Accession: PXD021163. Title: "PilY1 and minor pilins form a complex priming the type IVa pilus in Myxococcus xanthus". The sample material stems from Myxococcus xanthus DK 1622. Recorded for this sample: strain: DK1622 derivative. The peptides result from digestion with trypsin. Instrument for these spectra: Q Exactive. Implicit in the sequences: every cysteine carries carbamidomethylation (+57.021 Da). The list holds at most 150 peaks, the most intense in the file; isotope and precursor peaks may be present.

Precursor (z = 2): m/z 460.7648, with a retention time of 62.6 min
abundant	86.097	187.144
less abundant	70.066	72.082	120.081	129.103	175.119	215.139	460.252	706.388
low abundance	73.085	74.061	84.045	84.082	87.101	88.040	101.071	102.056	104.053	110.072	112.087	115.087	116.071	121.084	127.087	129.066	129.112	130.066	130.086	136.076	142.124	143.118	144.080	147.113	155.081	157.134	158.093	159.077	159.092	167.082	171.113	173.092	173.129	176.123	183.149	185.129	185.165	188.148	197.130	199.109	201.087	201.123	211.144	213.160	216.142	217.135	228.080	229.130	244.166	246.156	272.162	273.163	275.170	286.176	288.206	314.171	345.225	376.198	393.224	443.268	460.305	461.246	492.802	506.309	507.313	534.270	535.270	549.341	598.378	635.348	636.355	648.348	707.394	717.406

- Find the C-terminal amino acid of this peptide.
  Arginine (R).

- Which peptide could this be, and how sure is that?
  TLAELFAR
Match probability: 0.99

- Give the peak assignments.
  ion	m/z
a1	74.061
imm(E-H2O)	84.045
imm(L/I)	86.097
imm(L/I) 13C	87.101
imm(E)	102.056
imm(R-NH3)	112.087
imm(F)	120.081
imm(F) 13C	121.084
int LA-CO	157.134
y1-NH3	158.093
int AE-CO	173.092
y1	175.119
y1 13C	176.123
int LA	185.129
a2	187.144
a2 13C	188.148
b2-H2O	197.130
int AE	201.087
b2	215.139
b2 13C	216.142
y2-NH3	229.130
y2	246.156
b3	286.176
int LAE	314.171
y3-NH3	376.198
y3	393.224
y4	506.309
y4 13C	507.313
y5	635.348
y5 13C	636.355
y6	706.388
y6 13C	707.394